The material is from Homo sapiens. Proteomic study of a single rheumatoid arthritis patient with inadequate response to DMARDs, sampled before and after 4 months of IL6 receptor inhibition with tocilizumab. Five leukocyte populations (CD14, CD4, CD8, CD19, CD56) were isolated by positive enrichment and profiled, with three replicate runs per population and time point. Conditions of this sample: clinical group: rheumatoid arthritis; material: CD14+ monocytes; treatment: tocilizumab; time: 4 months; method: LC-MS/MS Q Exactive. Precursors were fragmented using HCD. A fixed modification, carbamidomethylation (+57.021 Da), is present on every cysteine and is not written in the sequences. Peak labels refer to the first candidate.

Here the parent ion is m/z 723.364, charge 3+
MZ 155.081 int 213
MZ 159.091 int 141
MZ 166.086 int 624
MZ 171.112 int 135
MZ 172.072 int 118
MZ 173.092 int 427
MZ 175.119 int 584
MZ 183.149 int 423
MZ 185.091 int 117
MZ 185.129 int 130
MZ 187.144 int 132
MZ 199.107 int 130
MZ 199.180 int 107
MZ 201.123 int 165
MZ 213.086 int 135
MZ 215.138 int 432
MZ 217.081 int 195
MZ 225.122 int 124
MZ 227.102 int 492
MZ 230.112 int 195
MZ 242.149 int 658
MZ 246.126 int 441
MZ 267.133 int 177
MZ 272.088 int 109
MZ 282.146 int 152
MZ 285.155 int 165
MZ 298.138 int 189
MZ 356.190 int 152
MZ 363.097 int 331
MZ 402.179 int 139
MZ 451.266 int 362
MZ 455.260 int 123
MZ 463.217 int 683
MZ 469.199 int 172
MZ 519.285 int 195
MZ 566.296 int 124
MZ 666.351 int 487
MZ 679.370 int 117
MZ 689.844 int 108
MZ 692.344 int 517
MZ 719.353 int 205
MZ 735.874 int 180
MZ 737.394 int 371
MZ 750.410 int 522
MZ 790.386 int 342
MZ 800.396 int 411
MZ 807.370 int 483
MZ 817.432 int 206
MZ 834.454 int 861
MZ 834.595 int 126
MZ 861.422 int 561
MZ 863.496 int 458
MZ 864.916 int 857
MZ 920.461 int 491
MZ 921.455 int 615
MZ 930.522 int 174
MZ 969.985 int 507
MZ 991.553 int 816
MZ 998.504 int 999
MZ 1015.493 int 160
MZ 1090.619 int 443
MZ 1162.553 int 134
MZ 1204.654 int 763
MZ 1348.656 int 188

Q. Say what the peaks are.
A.
mz,ion
175.12,y(1)
519.29,y(5)
666.35,y(6)
737.39,y(7)
834.45,y(8)
735.87,y(13)++
800.40,y(14)++
864.92,y(15)++
921.46,y(16)++
969.99,y(17)++
998.50,y(18)++
173.09,b(2)
230.11,b(3)
817.43,y(8)-NH3
155.08,b(2)-H2O

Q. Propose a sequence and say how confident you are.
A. TAGPLEEERFGFPAFSGISR
Confidence: firm
Other contenders: none